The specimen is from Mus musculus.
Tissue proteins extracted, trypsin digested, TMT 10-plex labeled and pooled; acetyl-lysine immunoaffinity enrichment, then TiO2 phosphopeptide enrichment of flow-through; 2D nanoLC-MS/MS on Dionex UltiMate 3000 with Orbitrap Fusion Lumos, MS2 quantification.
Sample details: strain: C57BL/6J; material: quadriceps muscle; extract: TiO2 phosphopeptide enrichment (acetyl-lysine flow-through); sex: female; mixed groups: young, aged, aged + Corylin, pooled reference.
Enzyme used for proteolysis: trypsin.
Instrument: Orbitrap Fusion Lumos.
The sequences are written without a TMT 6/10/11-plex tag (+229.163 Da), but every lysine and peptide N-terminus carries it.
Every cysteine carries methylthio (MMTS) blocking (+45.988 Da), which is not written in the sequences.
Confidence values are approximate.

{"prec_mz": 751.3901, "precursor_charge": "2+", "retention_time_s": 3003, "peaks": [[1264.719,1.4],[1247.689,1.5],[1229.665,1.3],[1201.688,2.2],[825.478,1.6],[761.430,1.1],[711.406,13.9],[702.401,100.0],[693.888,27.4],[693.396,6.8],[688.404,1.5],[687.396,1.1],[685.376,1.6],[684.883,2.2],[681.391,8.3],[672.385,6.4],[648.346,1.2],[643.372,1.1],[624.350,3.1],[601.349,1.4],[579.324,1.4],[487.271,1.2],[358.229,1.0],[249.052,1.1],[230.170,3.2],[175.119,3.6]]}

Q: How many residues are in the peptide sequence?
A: 10 amino acid residues.

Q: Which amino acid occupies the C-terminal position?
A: Arginine, symbol R.

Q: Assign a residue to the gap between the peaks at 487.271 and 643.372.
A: Peak-to-peak difference 156.101; matches arginine (R), residue mass 156.101.

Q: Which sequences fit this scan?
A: QERLS(+79.97)FSGLR - 0.95

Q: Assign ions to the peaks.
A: 175.119 is y1, 230.170 is whole tag, 358.229 is b1, 487.271 is b2, 579.324 is y5, 643.372 is b3, 648.346 is y6-H3PO4, 702.401 is precursor-H3PO4^2+, 761.430 is y7-H3PO4, 825.478 is b5-H3PO4

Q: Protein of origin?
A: Plectin (Plec, Q9QXS1), residues 3444 to 3453.

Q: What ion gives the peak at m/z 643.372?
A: m/z 643.372 is b3: the first 3 residues (QER), charge 1+.

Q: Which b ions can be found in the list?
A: b1, b2 and b3.

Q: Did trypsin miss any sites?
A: Cleavage did not occur after R3; the total is 1.